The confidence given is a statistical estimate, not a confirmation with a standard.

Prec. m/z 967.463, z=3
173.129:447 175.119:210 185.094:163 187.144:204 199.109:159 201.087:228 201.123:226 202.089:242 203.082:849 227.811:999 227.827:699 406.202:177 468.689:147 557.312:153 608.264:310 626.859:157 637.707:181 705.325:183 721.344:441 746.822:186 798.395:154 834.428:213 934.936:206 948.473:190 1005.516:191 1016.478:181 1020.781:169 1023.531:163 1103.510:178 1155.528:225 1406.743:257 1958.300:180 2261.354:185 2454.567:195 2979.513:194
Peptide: GSDFANIGPM[Oxidation]YPLDPFTLNLLSDSGSR [90%]
Modifications: oxidation on M10
Chemical formula: C128H194N32O43S
Calculated monoisotopic mass: 2899.3698 Da
Bond coverage: 8 of 26
Marked peaks:
mz,ion
721.344,y7
608.264,y6
1406.743,y13
834.428,y8
175.119,y1
948.473,y9
705.325,b7
406.202,y4

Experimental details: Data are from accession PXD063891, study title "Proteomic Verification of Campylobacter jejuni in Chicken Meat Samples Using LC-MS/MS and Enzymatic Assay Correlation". Source species: Campylobacter jejuni. Bacterial colonies isolated from retail chicken meat, screened with a chromogenic hippuricase assay for Campylobacter jejuni, were analysed by shotgun proteomics to verify species identity. Isolates with both positive and negative enzymatic results were included. Sample details: material: bacterial colonies isolated from retail chicken meat; medium: selective agar, microaerobic, 37 °C; extract: whole-cell lysate, in-gel trypsin digest. Protease used: trypsin. Instrument for these spectra: Orbitrap Exploris 240.